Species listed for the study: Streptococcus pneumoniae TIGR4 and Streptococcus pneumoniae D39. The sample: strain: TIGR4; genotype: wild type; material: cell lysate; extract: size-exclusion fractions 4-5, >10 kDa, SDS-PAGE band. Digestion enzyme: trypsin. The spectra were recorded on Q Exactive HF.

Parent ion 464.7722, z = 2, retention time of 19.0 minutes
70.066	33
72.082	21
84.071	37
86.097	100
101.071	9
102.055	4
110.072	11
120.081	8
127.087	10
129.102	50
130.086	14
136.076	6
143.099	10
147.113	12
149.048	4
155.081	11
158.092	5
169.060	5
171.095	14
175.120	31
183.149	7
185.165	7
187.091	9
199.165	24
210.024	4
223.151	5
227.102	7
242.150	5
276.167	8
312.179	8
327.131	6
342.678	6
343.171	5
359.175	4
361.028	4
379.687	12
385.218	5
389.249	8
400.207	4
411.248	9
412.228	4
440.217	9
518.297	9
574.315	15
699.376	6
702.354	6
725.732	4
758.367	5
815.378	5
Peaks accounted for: 175.120 -> y1, 312.179 -> y2, 411.248 -> y3, 574.315 -> y4, 518.297 -> b4, 158.092 -> y1-NH3, 343.171 -> y5-NH3++, 72.082 -> imm. V, 86.097 -> imm. L/I, 101.071 -> imm. Q, 110.072 -> imm. H, 136.076 -> imm. Y
Possible identities:
- LLQYVHR, probability 98%
Elemental formula: C43H69N13O10
Monoisotopic mass: 927.5290 Da
Error: +0.9 ppm
Share of listed intensity explained: 38%
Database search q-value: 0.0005
Source protein: DNA mismatch repair protein MutS (mutS, Q04I96)
Location: 223-229
Organism: Streptococcus pneumoniae
Residues the ladder does not order: L1-Q3